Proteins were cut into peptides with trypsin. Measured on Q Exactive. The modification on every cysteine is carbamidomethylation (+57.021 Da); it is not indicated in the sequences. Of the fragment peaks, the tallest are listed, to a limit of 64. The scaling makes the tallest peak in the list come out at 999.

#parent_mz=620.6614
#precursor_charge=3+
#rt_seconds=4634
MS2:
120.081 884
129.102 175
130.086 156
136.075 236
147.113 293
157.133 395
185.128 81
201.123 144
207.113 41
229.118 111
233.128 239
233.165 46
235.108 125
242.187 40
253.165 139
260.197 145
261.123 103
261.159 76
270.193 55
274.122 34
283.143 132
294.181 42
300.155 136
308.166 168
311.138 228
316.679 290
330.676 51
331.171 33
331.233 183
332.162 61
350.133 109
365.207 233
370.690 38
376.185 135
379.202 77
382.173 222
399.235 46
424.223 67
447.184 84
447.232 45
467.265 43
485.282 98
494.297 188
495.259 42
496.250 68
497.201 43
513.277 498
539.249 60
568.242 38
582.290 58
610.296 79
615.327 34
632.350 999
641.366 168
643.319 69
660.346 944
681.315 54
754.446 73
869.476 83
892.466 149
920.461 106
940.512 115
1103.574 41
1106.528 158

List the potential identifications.
LRENFPYADIFYAIK
Estimated probability: 99%

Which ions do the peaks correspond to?
147.113 y1, 260.197 y2, 331.233 y3, 494.297 y4, 641.366 y5, 754.446 y6, 869.476 y7, 940.512 y8, 1103.574 y9, 270.193 b2, 399.235 b3, 513.277 b4, 660.346 b5, 330.676 b5++, 379.202 b6++, 920.461 b7, 496.250 b8++, 1106.528 b9, 129.102 y1-H2O, 130.086 y1-NH3, 242.187 y2-H2O, 253.165 b2-NH3, 643.319 b5-NH3, 370.690 b6-NH3++, 485.282 a4, 632.350 a5, 892.466 a7, 157.133 internal-AI-CO, 185.128 internal-AI, 201.123 internal-DI-CO, 207.113 internal-YA-CO, 229.118 internal-DI, 233.128 internal-PY-CO, 233.165 internal-IF-CO, 235.108 internal-YA, 261.123 internal-PY, 261.159 internal-IF, 283.143 internal-FY-CO, 300.155 internal-ADI, 311.138 internal-FY, 332.162 internal-PYA, 350.133 internal-YAD, 376.185 internal-DIF, 382.173 internal-FYA, 424.223 internal-IFY, 447.184 internal-PYAD, 495.259 internal-IFYA, 539.249 internal-DIFY, 120.081 imm. F, 136.075 imm. Y

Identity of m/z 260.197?
m/z 260.197 corresponds to y2, i.e. the last 2 residues (IK), charge 1+.

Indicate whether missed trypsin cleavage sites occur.
After R2; 1 in total.